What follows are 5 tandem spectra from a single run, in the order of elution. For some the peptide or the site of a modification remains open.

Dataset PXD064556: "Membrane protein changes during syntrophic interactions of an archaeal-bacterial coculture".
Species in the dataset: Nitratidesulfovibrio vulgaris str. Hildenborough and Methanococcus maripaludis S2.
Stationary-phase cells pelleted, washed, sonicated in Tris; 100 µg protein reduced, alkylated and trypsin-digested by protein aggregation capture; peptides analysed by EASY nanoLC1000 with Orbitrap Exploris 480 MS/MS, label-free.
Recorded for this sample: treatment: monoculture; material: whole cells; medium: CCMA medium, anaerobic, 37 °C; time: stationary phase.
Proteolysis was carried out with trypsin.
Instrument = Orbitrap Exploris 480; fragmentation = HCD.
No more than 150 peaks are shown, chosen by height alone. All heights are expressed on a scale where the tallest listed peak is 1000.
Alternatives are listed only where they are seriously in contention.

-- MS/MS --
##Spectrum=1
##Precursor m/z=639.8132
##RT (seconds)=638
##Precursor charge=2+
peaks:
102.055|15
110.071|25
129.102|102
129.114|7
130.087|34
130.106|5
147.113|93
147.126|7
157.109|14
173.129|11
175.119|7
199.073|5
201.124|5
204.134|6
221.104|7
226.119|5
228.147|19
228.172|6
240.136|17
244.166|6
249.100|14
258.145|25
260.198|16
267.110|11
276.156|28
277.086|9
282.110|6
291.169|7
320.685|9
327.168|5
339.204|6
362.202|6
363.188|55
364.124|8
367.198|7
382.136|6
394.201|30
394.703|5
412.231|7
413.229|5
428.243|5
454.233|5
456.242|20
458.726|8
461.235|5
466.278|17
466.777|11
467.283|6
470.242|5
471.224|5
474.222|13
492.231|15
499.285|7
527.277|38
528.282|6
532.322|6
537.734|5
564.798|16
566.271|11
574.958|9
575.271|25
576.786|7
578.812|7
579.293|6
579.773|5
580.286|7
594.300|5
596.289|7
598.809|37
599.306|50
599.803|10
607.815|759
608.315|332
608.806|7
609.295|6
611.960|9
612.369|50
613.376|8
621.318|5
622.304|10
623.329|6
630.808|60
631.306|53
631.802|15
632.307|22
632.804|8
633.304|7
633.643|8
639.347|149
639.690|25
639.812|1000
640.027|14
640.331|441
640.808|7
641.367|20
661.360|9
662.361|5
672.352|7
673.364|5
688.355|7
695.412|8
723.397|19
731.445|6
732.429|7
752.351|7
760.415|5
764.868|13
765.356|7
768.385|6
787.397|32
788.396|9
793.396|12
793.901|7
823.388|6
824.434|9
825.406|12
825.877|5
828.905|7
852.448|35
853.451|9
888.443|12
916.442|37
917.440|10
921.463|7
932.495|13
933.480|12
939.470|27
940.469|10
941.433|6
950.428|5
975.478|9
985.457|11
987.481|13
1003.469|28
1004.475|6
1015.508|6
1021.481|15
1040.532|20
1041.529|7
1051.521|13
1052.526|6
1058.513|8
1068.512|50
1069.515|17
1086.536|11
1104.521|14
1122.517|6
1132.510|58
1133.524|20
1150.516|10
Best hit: RAPMAIM[Oxidation]ESEK 0.99
Modifications: oxidation on M7
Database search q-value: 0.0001
Neutral mass: 1277.612 Da
Order not shown by the fragments: P3-M4
Ions assigned: y1+ 147.113, y2+ 276.156, y3+ 363.188, y4+ 492.231, y6+ 752.351, y7+ 823.388, y10+ 1122.517, b2+ 228.147, b4+ 456.242, b5+ 527.277, b6++ 320.685, b7+ 787.397, b7++ 394.201, b8+ 916.442, b8++ 458.726, b9+ 1003.469, b10+ 1132.510, y1-H2O+ 129.102, y1-NH3+ 130.087, y2-H2O+ 258.145, y4-H2O+ 474.222, y5-CH4SO+ 575.271, y6-CH4SO+ 688.355, y9-CH4SO+ 987.481, y10-H2O+ 1104.521, b6-NH3+ 623.329, b7-CH4SO+ 723.397, b9-CH4SO+ 939.470, b9-H2O+ 985.457, b10-CH4SO+ 1068.512, a1+ 129.114, a4+ 428.243, a5+ 499.285, a8+ 888.443, a9+ 975.478, precursor-CH4SO++ 607.815, precursor-H2O++ 630.808, precursor++ 639.812, immonium E 102.055, y1-H2O+ 13C 130.106, b7++ 13C 394.703, b5+ 13C 528.282, precursor-CH4SO++ 13C 608.315, precursor-H2O++ 13C 631.306, precursor-H2O++ 13C2 631.802, precursor-H2O++ 13C3 632.307, b7+ 13C 788.396, b8+ 13C 917.440, b9-CH4SO+ 13C 940.469, b9+ 13C 1004.475, b10-CH4SO+ 13C 1069.515

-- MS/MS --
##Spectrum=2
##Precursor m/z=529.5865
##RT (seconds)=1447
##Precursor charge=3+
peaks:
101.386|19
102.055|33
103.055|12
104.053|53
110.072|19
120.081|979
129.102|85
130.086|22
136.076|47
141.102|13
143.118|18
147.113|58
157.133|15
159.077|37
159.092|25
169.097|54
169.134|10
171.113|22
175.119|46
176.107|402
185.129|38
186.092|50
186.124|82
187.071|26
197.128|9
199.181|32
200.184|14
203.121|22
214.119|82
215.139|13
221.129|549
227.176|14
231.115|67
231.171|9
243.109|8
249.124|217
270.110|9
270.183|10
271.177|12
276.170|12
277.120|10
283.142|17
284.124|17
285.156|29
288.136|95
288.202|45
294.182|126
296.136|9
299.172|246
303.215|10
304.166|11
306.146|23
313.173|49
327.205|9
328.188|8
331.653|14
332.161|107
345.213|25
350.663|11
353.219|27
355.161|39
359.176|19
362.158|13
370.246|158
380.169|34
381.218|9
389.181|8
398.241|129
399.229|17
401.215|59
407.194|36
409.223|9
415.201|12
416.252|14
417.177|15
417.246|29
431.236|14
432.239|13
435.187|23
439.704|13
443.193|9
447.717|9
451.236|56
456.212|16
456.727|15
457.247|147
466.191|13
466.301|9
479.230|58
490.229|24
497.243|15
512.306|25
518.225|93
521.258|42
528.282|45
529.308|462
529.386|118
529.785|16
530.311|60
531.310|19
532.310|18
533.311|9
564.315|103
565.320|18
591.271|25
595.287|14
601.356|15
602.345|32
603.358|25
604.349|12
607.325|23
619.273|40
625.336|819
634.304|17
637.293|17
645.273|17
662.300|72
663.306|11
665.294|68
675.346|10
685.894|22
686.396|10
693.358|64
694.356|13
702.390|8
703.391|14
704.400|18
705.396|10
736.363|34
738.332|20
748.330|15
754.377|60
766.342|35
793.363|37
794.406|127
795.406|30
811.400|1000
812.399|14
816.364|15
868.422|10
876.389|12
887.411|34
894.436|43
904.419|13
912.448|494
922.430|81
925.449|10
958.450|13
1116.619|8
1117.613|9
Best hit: NQHPNAMTEFEIR 0.99
Modifications: none
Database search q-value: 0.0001
Neutral mass: 1585.738 Da
Order not shown by the fragments: N1-Q2, P4-N5
Ions assigned: y1+ 175.119, y2+ 288.202, y3+ 417.246, y4+ 564.315, y5+ 693.358, y6+ 794.406, y7+ 925.449, b2+ 243.109, b3+ 380.169, b5+ 591.271, b5++ 296.136, b6+ 662.300, b6++ 331.653, y2-NH3+ 271.177, y5-H2O+ 675.346, y8-NH3++ 490.229, y10-H2O++ 595.287, b3-H2O+ 362.158, b6-NH3+ 645.273, a6+ 634.304, immonium E 102.055, immonium M 104.053, immonium H 110.072, immonium F 120.081, y4+ 13C 565.320, b6+ 13C 663.306, y5+ 13C 694.356, y6+ 13C 795.406
Likely co-fragmented peptide: FTGEPAYFK/2 at m/z 530.26, with y1+ 147.113, b2+ 249.124, y2+ 294.182, b3+ 306.146, b4+ 435.187, y3+ 457.247, y4+ 528.282, y5+ 625.336, y6+ 754.377, b7+ 766.342, y7+ 811.400, y8+ 912.448

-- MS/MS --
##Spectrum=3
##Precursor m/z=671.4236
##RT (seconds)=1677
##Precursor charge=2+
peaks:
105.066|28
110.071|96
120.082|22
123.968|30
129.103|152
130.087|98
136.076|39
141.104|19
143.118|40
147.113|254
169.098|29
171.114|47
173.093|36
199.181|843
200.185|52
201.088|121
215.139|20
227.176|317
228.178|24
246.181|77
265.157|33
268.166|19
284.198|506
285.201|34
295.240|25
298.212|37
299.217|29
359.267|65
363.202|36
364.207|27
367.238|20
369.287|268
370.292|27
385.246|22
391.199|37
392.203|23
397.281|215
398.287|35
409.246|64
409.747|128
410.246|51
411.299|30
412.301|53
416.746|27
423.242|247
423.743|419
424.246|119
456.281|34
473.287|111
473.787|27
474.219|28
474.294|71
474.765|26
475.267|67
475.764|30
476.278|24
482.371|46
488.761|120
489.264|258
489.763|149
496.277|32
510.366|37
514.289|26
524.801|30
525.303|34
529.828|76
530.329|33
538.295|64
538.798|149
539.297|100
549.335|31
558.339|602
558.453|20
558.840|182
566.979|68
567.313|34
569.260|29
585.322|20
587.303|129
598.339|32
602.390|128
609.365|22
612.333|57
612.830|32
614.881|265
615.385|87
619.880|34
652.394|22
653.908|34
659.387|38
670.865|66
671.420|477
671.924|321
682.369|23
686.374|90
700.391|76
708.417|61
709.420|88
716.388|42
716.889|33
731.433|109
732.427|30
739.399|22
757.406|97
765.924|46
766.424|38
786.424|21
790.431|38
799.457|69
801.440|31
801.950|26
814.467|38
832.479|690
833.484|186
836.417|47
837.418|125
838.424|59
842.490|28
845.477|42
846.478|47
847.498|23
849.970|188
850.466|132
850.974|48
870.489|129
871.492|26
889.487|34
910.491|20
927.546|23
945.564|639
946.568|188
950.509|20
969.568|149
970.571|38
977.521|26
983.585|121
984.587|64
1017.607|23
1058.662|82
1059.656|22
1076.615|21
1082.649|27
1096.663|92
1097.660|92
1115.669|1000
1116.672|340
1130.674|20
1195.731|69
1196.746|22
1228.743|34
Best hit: LIGLITEKDIVK 0.50; alternatively LIGLLTEKDIVK 0.50
The sequence fits with Ile and with Leu.
Neutral mass: 1340.833 Da
Ions assigned (first sequence): y1+ 147.113, y2+ 246.181, y3+ 359.267, y5+ 602.390, y6+ 731.433, y7+ 832.479, y7++ 416.746, y8+ 945.564, y8++ 473.287, y9++ 529.828, y10+ 1115.669, y10++ 558.339, y11+ 1228.743, y11++ 614.881, b2+ 227.176, b3+ 284.198, b4+ 397.281, b5+ 510.366, b9+ 983.585, b10+ 1096.663, b11+ 1195.731, y1-H2O+ 129.103, y1-NH3+ 130.087, y4-H2O+ 456.281, y7-H2O+ 814.467, y8-H2O+ 927.546, y10-H2O+ 1097.660, y10-H2O++ 549.335, a2+ 199.181, a4+ 369.287, a5+ 482.371, precursor++ 671.420, IG-CO internal 143.118, IG internal 171.114, IT internal 215.139, GLIT internal 385.246, TEKD internal 474.219, a2+ 13C 200.185, b2+ 13C 228.178, b3+ 13C 285.201, a4+ 13C 370.292, b4+ 13C 398.287, y8++ 13C 473.787, y9++ 13C 530.329, y10++ 13C 558.840, y11++ 13C 615.385, precursor++ 13C 671.924, y7+ 13C 833.484, y8+ 13C 946.568, b9+ 13C 984.587, y10+ 13C 1116.672

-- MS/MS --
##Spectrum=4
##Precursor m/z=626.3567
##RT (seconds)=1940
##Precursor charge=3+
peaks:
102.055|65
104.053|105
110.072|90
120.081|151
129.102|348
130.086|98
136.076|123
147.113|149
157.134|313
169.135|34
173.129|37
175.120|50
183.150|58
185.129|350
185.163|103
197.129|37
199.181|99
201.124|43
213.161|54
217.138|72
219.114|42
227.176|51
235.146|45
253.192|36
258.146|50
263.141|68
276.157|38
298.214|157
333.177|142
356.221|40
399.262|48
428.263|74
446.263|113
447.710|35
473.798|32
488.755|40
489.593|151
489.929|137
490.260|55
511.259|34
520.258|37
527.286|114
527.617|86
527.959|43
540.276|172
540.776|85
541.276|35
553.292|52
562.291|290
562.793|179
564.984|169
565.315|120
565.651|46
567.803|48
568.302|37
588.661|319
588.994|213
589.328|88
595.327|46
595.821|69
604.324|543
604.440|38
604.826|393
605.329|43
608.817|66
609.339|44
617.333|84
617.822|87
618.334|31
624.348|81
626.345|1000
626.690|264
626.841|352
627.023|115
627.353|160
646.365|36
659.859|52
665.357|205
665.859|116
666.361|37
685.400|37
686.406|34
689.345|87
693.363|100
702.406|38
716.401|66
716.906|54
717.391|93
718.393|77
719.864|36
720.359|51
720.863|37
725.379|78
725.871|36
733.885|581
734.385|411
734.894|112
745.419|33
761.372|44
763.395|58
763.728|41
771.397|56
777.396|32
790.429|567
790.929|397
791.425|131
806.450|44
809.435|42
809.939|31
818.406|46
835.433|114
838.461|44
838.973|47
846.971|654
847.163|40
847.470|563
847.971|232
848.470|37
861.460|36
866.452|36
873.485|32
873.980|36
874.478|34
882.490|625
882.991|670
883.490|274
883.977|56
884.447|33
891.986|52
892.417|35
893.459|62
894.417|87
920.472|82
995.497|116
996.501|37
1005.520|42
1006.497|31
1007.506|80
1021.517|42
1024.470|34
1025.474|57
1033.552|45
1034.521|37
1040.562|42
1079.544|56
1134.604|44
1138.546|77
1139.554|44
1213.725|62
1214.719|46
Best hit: IALLHLRELENELGEK 0.50; alternatively IALIHLRELENELGEK 0.50
The sequence fits with Ile and with Leu.
Neutral mass: 1876.048 Da
Ions assigned (first sequence): y1+ 147.113, y2+ 276.157, y3+ 333.177, y4+ 446.263, y6+ 689.345, y10++ 608.817, y11++ 665.357, y12++ 733.885, y13++ 790.429, y13+++ 527.286, y14++ 846.971, y14+++ 564.984, y15++ 882.490, y15+++ 588.661, b2+ 185.129, b3+ 298.214, b8++ 473.798, b12++ 716.401, y1-H2O+ 129.102, y1-NH3+ 130.086, y2-H2O+ 258.146, y12-NH3++ 725.379, y14-NH3++ 838.461, y15-H2O++ 873.485, a2+ 157.134, LL-CO internal 199.181, LL internal 227.176, immonium E 102.055, immonium H 110.072, y13+++ 13C 527.617, y14+++ 13C 565.315, y14+++ 13C2 565.651, y15+++ 13C 588.994, y15+++ 13C2 589.328, y11++ 13C 665.859, y11++ 13C2 666.361, b12++ 13C 716.906, y12++ 13C 734.385, y13++ 13C 790.929, y13++ 13C2 791.425, y14++ 13C 847.470, y14++ 13C2 847.971, y14++ 13C3 848.470, y15-H2O++ 13C 873.980, y15-H2O++ 13C2 874.478, y15++ 13C 882.991, y15++ 13C2 883.490

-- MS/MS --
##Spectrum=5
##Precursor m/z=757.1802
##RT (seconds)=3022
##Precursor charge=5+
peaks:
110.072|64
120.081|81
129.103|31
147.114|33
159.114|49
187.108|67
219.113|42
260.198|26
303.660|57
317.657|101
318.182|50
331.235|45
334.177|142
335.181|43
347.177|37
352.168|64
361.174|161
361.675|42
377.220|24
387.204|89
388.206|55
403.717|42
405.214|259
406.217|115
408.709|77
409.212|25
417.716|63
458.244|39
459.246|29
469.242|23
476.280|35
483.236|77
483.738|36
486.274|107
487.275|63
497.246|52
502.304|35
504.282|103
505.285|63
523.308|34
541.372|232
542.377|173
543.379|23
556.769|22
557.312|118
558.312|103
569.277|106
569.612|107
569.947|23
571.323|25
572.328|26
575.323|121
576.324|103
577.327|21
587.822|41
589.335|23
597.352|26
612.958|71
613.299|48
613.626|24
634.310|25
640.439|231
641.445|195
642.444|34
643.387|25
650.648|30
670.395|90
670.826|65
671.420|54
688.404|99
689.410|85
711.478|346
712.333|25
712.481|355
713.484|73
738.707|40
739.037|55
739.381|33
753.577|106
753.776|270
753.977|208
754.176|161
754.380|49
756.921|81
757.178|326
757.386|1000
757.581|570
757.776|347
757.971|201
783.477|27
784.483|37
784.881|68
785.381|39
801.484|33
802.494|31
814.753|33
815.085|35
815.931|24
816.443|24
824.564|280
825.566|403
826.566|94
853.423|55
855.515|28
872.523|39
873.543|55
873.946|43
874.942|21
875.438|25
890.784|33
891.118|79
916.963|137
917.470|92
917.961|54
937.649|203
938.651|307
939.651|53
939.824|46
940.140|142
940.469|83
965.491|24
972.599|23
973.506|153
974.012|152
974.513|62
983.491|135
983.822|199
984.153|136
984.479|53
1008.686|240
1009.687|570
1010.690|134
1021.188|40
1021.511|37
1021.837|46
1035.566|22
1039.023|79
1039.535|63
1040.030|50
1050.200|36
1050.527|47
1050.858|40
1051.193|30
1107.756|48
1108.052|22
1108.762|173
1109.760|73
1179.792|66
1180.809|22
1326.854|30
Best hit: REPGGHSIMFLDIDHMISDEVLDEIRKMENVR 0.90
Modifications: none
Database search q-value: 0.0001
Neutral mass: 3780.865 Da
Order not shown by the fragments: R1-G5, L11-D12, I13-D14, S18-D19, E20-D23, I25-R32
Ions assigned: y8++ 523.308, y9++ 587.822, y13++ 815.931, y15++ 916.963, y16++ 973.506, y17++ 1039.023, y18+++ 738.707, y20+++ 814.753, y22+++ 890.784, y24+++ 983.491, y25+++ 1021.188, y26+++ 1050.200, b5+ 497.246, b6+ 634.310, b6++ 317.657, b7++ 361.174, b8++ 417.716, b9++ 483.236, b10++ 556.769, b12++ 670.826, b14++ 784.881, b15++ 853.423, b15+++ 569.277, b16+++ 612.958, b17+++ 650.648, y7-NH3++ 458.244, b7-H2O++ 352.168, b8-H2O++ 408.709, precursor-H2O^5 753.577, precursor-NH3^5 753.776, precursor^5 757.178, IMFL internal 505.285, immonium H 110.072, immonium F 120.081, b7++ 13C 361.675, b8-H2O++ 13C 409.212, b9++ 13C 483.738, b15+++ 13C 569.612, b15+++ 13C2 569.947, y18+++ 13C 739.037, precursor-NH3^5 13C 753.977, precursor-NH3^5 13C2 754.176, precursor-NH3^5 13C3 754.380, b14++ 13C 785.381, y20+++ 13C 815.085, y22+++ 13C 891.118, y15++ 13C 917.470, y16++ 13C 974.012, y16++ 13C2 974.513, y24+++ 13C 983.822, y24+++ 13C2 984.153, y24+++ 13C3 984.479, y26+++ 13C 1050.527, y26+++ 13C2 1050.858, y26+++ 13C3 1051.193